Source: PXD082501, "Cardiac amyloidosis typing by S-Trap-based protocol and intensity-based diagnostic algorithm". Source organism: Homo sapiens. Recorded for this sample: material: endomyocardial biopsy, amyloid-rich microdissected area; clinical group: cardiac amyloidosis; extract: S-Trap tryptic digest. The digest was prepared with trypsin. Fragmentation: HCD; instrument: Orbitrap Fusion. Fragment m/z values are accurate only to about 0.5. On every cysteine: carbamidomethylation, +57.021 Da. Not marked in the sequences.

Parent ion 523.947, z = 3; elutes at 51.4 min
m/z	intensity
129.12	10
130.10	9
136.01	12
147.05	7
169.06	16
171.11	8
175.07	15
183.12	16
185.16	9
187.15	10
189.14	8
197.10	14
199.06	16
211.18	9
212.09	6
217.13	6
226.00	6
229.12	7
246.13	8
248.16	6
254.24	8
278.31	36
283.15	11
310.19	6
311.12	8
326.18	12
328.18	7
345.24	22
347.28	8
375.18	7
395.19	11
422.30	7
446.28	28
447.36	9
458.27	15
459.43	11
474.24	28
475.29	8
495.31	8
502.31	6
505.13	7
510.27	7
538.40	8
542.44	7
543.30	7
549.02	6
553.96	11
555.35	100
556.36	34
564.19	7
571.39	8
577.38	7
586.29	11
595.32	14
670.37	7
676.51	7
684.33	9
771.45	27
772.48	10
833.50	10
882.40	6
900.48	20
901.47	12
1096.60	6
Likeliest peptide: YGPGVPVESEPIVAR [99%]
PTMs: none; Molecular formula: C71H112N18O22; Monoisotopic mass: 1568.8199 Da; Bonds covered: 11 of 14; Taxon: Homo sapiens; Measured neutral mass: 1568.819 Da; Residues whose order the peaks leave open: Y1-G4
Fragment assignments: 175.07 -> y1, 246.13 -> y2, 345.24 -> y3, 458.27 -> y4, 555.35 -> y5, 278.31 -> y5(2+), 684.33 -> y6, 771.45 -> y7, 900.48 -> y8, 1096.60 -> y10, 549.02 -> y10(2+), 375.18 -> b4, 474.24 -> b5, 571.39 -> b6, 670.37 -> b7, 229.12 -> y2-NH3, 328.18 -> y3-NH3, 538.40 -> y5-NH3, 446.28 -> a5, 543.30 -> a6, 136.01 -> imm. Y, 475.29 -> b5 isotope, 556.36 -> y5 isotope, 772.48 -> y7 isotope, 901.47 -> y8 isotope